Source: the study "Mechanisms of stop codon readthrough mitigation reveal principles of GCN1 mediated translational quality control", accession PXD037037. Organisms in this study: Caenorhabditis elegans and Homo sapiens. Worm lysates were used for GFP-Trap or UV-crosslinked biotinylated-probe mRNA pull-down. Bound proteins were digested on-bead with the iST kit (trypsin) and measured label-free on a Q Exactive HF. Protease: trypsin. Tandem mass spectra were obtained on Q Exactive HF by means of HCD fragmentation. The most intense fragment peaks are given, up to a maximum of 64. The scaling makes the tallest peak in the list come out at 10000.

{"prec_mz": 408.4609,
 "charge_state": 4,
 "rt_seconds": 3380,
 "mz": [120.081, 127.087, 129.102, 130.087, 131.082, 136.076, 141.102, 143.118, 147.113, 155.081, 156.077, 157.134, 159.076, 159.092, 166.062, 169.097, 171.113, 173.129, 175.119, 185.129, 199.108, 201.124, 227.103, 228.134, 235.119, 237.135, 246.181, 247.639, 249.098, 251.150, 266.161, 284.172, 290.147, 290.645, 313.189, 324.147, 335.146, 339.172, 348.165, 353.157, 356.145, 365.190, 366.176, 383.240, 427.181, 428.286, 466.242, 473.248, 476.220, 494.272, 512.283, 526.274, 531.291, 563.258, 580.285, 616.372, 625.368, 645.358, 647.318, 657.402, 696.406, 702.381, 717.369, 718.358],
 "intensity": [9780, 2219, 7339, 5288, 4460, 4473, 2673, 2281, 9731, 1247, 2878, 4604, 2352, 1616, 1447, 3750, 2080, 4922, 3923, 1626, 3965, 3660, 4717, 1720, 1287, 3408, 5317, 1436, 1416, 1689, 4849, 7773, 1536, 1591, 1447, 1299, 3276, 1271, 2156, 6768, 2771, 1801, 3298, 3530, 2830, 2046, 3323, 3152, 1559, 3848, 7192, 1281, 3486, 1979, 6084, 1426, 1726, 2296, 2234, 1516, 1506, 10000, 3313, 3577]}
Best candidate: SQHINPEEAIEVHK
Est. probability: 99%
PTMs: none
Formula: C70H111N21O24
Monoisotopic mass: 1629.8111 Da
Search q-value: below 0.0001
Source protein: N-acyl-phosphatidylethanolamine-hydrolyzing phospholipase D 2 (nape-2, Q965X9)
Species: Caenorhabditis elegans
Interpreted peaks: 147.113 is y1, 284.172 is y2, 383.240 is y3, 512.283 is y4, 625.368 is y5, 313.189 is y5²⁺, 696.406 is y6, 526.274 is y9²⁺, 353.157 is b3, 466.242 is b4, 580.285 is b5, 290.645 is b5²⁺, 339.172 is b6²⁺, 129.102 is y1-H2O, 130.087 is y1-NH3, 266.161 is y2-H2O, 494.272 is y4-H2O, 247.639 is y4-H2O²⁺, 335.146 is b3-H2O, 563.258 is b5-NH3, 348.165 is int. EVH-H2O, 356.145 is int. PEE, 365.190 is int. HIN, 366.176 is int. EVH, 427.181 is int. PEEA